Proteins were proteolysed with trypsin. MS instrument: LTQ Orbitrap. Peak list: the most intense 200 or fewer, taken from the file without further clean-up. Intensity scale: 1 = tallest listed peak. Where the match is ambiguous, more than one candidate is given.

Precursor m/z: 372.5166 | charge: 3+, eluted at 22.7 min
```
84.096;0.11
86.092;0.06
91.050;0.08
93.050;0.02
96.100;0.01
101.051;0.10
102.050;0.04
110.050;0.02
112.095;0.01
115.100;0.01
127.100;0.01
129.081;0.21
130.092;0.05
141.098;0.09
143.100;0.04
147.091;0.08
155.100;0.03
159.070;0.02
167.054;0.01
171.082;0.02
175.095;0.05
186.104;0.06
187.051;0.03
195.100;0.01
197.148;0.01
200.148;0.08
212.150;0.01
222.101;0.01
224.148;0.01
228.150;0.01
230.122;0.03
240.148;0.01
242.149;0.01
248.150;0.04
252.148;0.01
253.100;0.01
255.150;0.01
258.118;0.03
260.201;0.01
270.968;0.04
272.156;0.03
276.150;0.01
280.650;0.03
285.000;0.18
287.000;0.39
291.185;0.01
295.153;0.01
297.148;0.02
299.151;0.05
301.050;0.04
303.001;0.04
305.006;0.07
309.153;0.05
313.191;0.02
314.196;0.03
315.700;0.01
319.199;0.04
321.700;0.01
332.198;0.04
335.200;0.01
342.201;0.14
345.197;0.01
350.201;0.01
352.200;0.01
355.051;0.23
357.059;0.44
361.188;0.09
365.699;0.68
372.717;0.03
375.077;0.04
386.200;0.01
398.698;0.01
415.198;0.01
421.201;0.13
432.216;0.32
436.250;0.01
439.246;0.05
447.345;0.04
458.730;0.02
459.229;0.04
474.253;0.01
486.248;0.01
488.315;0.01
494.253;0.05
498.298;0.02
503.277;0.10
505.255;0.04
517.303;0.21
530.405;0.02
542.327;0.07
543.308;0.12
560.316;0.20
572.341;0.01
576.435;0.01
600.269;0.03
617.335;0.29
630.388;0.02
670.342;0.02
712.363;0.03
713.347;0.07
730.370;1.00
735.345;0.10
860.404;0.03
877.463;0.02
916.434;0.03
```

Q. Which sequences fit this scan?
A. GAAGEP(+15.99)GKAGER
Est. probability: 90%

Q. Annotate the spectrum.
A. 361.188 (y3), 432.216 (y4), 560.316 (y5), 617.335 (y6), 730.370 (y7), 365.699 (y7²⁺), 916.434 (y9), 458.730 (y9²⁺), 494.253 (y10²⁺), 415.198 (y4-NH3), 712.363 (y7-H2O), 713.347 (y7-NH3)

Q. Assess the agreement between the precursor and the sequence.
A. m/z calculated: 372.5195. Resulting error: -7.8 ppm.

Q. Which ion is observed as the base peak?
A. The ion y7 gives the peak at m/z 730.370; it corresponds to the last 7 residues (PGKAGER), charge 1+.

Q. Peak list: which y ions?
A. y3, y4, y5, y6, y7, y9 and y10.

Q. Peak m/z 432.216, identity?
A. The identity of the m/z 432.216 peak is y4: the last 4 residues (AGER), charge 1+.